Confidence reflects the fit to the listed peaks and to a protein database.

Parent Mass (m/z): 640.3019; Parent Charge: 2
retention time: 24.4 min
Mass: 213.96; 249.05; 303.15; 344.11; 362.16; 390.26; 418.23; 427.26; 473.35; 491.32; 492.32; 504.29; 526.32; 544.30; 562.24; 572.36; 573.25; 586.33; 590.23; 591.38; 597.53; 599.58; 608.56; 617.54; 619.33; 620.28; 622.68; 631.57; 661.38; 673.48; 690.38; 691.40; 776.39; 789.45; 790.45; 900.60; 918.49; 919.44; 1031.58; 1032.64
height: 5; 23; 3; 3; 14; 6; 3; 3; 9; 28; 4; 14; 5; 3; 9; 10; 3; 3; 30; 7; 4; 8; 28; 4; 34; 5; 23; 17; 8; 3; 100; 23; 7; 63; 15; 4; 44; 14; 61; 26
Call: unassigned

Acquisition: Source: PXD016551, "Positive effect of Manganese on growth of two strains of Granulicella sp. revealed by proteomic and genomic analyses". The sample analysed here came from Granulicella sp. Sample details: strain: WH15; genome: CP042596; material: cells (cytosolic protein extract); time: day 4 of growth; medium: PSYL5 medium. Digested with trypsin. The spectra come from LTQ Orbitrap Velos, and fragmentation was by CID. Expect fragment mass errors of up to 0.5 m/z.